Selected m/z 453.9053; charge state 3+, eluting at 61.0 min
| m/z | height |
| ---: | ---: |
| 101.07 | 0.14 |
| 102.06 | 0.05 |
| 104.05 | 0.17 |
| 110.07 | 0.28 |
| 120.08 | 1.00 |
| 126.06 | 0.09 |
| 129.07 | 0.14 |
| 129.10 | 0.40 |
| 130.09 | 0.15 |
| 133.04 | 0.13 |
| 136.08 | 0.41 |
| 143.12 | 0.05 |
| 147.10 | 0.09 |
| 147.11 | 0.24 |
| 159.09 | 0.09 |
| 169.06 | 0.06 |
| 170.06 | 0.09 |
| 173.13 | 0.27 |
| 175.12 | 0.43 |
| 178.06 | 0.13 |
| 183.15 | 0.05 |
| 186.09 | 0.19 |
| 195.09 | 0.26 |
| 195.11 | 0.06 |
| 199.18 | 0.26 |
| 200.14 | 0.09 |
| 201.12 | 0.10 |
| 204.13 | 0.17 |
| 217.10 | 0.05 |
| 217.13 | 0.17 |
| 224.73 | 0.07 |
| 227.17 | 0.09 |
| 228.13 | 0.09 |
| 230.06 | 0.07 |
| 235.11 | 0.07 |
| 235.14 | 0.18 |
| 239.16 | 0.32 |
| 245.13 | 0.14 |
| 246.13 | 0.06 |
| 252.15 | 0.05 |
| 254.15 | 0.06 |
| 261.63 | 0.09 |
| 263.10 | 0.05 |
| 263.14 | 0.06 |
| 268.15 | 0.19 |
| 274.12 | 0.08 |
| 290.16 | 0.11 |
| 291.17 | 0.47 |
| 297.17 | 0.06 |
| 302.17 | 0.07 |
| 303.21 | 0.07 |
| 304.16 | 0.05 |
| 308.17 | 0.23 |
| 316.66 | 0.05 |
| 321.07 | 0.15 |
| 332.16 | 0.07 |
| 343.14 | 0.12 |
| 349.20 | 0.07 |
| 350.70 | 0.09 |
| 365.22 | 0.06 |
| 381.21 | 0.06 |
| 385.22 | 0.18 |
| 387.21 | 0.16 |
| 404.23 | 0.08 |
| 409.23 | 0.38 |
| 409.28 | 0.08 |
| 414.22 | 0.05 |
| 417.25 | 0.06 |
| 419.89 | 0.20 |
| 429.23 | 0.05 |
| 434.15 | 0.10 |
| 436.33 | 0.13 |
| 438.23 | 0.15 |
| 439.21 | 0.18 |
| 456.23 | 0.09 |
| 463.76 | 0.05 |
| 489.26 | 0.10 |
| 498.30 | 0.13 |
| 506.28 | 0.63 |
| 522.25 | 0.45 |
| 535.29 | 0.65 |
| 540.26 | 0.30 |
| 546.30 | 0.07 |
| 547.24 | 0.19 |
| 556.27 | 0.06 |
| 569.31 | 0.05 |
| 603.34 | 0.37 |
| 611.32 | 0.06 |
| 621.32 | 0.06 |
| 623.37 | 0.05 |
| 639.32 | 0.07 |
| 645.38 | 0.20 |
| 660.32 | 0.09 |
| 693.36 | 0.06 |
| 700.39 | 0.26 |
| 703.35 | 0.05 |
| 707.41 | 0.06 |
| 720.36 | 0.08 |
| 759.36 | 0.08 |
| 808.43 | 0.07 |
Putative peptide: LLC[Carbamidomethyl]C[Carbamidomethyl]LPPPPHR
Match probability: 0.95
Also possible: none close
Mods: carbamidomethylation on C3 and carbamidomethylation on C4
Source protein: Nephrocystin 3-like N-terminal domain-containing protein (CHLRE_13g563700v5, A0A2K3CZ61)
Taxon: Chlamydomonas reinhardtii
Measured neutral mass: 1358.694 Da
Order not shown by the fragments: P9-H10
Interpreted peaks:
y4: 506.28
y1: 175.12
y3: 409.23
y5: 603.34
imm H: 110.07
y6: 700.39
a2: 199.18
b4: 547.24
b3: 387.21
y4-NH3++: 245.13
imm C(cam): 133.04
int LC[Carbamidomethyl]C[Carbamidomethyl]: 434.15
y4-NH3: 489.26
b5: 660.32
b2: 227.17
y6++: 350.70
y5++: 302.17
int PPPH: 429.23
Probable second peptide in the scan: HGLMTVGQPFSGK, charge 3, m/z 453.57; its peaks: y1 147.11, b2 195.09, y2 204.13, y3 291.17, b3 308.17, y4 438.23, b4 439.21, y5 535.29, b5 540.26, b6 639.32, y7 720.36

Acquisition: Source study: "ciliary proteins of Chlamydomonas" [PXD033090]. The biological material was derived from Chlamydomonas reinhardtii. Sample details: strain: 21gr (CC-1690, mt+); genotype: wild type; material: cilia. The digest was prepared with trypsin. MS2 spectra: HCD, acquired on Q Exactive HF.